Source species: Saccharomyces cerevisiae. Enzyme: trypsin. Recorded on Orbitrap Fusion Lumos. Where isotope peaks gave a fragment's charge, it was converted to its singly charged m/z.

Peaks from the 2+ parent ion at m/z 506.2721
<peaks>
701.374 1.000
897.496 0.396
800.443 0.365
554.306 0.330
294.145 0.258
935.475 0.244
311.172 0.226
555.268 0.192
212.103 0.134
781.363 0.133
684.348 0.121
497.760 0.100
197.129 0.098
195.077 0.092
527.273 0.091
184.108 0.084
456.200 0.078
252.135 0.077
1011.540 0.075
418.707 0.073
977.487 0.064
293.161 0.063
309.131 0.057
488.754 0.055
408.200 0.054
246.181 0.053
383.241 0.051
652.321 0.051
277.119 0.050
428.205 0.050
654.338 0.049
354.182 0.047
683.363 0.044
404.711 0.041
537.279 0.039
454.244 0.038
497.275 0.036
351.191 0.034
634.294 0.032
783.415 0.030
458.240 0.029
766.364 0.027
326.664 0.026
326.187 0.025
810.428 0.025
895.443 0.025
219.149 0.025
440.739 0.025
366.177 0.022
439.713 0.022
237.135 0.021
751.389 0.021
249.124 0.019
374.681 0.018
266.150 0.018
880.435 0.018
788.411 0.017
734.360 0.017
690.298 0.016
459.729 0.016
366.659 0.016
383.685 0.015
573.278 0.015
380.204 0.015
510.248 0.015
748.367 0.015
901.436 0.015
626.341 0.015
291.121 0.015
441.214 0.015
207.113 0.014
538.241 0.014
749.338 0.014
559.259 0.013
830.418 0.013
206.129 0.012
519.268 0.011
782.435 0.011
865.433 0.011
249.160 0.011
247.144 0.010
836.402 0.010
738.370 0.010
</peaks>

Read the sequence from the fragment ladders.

With m/z 506.2721 and charge 2+, the precursor has a neutral mass of 1010.530 Da.

y series (read from the C-terminus; start 19.018, water plus a proton):
y2 246.181: +227.163 = possibly K + V
y3 383.241: +137.060 = H
y5 554.306: +171.065 = possibly G + N
y6 701.374: +147.068 = F
y7 800.443: +99.069 = V
y8 897.496: +97.053 = P
From the last y ion up to MH+: 114.04 = N

Starting from a proton (1.007), the b series reads from the N-terminus:
b2 212.103: +211.096 = possibly N + P
b3 311.172: +99.069 = V
b4 458.240: +147.068 = F
b ion 766.364: +308.124 = residues not identified by this step
b ion 865.433: +99.069 = V
From: last b ion; to: whole peptide (MH+ - H2O); difference: 128.09 = K

Reading, N- to C-terminus: NPVF[gap 171.065]HVK (unresolved stretches are given as masses).

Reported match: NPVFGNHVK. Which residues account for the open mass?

GN accounts for the 171.065 gap (calc. 171.064).
Total: 1010.530 Da calculated, 1010.530 Da from the precursor.

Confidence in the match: almost certain
Peaks accounted for:
184.108 a2
195.077 b2-17
197.129 internal PV
212.103 b2
219.149 internal VF-28
237.135 internal HV
246.181 y2
247.144 internal VF
293.161 b3-18
294.145 b3-17
309.131 internal GNH
311.172 b3
351.191 y6^2
374.681 b7-18^2
383.241 y3
383.685 b7^2
408.200 internal GNHV
440.739 y8-17^2
441.214 b4-17
456.200 internal FGNH
458.240 b4
497.760 precursor-17^2
537.279 y5-17
554.306 y5
652.321 internal PVFGNH
684.348 y6-17
701.374 y6
738.370 a7
749.338 b7-17
766.364 b7
783.415 y7-17
800.443 y7
865.433 b8
897.496 y8
1011.540 precursor